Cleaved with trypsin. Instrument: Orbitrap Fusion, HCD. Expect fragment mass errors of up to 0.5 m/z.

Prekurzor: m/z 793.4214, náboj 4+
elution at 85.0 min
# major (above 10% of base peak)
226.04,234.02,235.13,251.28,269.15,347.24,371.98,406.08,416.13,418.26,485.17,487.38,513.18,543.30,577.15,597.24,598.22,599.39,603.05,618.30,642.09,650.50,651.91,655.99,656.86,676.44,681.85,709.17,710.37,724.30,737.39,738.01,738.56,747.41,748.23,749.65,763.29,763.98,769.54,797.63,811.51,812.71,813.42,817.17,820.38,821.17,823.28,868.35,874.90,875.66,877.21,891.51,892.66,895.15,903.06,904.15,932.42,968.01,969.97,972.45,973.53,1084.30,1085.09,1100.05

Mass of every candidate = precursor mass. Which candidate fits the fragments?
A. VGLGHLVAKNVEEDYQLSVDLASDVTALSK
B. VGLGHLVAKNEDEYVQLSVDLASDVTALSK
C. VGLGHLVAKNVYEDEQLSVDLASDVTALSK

Choice B, VGLGHLVAKNEDEYVQLSVDLASDVTALSK. Matches among the b and y ions: 19 for A, 22 for B and 19 for C.

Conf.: near certain
Peak annotations: y_2 = 234.02, y_3 = 347.24, y_4 = 418.26, y_6 = 618.30, y_8 = 820.38, y_9 = 891.51, y_16++ = 823.28, y_18++ = 969.97, b_6 = 577.15, b_7 = 676.44, b_8 = 747.41, b_9 = 875.66, b_13++ = 681.85, b_16++ = 877.21, b_20++ = 1084.30, b_10-NH3 = 972.45, y_27+++ or b_18-H2O++ = 968.01, b_8 isotope = 748.23, y_9 isotope = 892.66